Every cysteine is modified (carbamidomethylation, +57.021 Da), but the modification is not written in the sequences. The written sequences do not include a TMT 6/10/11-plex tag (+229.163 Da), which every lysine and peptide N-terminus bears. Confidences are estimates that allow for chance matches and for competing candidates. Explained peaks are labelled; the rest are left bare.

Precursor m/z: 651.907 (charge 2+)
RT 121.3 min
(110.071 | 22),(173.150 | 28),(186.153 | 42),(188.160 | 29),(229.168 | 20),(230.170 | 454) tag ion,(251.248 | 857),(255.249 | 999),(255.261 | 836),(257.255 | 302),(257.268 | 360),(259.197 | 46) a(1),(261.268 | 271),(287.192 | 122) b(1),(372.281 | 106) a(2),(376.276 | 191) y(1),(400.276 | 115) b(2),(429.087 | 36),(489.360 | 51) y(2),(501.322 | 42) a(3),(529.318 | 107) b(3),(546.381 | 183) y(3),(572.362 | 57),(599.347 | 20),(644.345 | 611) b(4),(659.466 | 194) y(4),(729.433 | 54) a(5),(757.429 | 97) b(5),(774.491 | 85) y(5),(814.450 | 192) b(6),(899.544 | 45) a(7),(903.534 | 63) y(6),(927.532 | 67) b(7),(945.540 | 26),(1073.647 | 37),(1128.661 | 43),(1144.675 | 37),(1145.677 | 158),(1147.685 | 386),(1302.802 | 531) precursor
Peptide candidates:
* GLEDLGLK (prob. 0.99)
Modified residues: only the fixed ones
Elemental formula: C53[13C]8H105N11[15N]2O17
Intensity explained: 42%
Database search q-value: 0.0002
Protein: Alanine--glyoxylate aminotransferase (A0A3Q2FHK7)
Protein positions: 338-345
Observed mass: 1301.799 Da

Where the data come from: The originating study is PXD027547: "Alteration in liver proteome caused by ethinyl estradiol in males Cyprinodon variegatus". The sample derives from Cyprinodon variegatus. Sample details: run type: fraction series; material: liver; sex: male; TMT mix: 5 ethinyl estradiol 100 ng/L pools and 5 solvent control (DMSO) pools; time: 7 days exposure. The digest was prepared with trypsin. MS used: LTQ Orbitrap Elite.